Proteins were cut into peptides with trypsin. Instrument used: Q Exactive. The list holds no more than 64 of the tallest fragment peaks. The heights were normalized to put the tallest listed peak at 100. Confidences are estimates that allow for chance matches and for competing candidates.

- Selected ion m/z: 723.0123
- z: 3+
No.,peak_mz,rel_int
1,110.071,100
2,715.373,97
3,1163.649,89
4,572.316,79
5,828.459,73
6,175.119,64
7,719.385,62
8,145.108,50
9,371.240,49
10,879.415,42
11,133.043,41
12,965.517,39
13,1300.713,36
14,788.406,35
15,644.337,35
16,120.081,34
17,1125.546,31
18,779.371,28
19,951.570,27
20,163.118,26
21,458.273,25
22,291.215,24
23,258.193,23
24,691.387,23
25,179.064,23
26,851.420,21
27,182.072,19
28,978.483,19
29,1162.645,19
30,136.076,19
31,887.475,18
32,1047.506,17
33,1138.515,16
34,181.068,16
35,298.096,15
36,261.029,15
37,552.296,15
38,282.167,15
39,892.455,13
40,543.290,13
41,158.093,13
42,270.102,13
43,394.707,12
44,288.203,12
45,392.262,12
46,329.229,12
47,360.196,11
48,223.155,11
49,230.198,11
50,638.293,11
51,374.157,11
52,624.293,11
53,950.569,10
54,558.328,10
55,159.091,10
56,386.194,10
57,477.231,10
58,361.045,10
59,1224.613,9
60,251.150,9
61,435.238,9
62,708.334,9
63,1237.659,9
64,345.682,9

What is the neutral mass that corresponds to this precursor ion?
Neutral mass = 3 × (m/z − 1.00728) = 2166.015 Da.

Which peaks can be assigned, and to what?
* 175.12 = y1 +R
* 288.20 = y2 +L
* 435.24 = y3 +M[Oxidation]
* 708.33 = y6 +TGD
* 779.37 = y7 +A
* 892.46 = y8 +L
* 258.19 = b1 +[iTRAQ4plex]-L
* 329.23 = b2 +A
* 458.27 = b3 +E
* 572.32 = b4 +N
* 719.39 = b5 +F
* 879.42 = b6 +C[Carbamidomethyl]
* 978.48 = b7 +V
* 1138.52 = b8 +C[Carbamidomethyl]
* 638.29 = b9 2+ +H
* 158.09 = y1-NH3
* 371.24 = y3-CH4SO
* 543.29 = y5-CH4SO
* 644.34 = y6-CH4SO
* 715.37 = y7-CH4SO
* 828.46 = y8-CH4SO
* 965.52 = y9-CH4SO
* 1125.55 = y10-CH4SO
* 1224.61 = y11-CH4SO
* 230.20 = a1
* 691.39 = a5
* 851.42 = a6
* 110.07 = Imm-H
* 120.08 = Imm-F
* 133.04 = Imm-C(cam)
* 145.11 = cleaved tag

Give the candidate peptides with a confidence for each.
[iTRAQ4plex]-LAENFC[Carbamidomethyl]VC[Carbamidomethyl]HLATGDM[Oxidation]LR (high)

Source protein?
Adenylate kinase 2, mitochondrial (Ak2, Q9WTP6), residues 35 to 51.

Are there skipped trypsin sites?
Missed cleavages: none.

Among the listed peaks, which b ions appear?
b1, b2, b3, b4, b5, b6, b7, b8 and b9.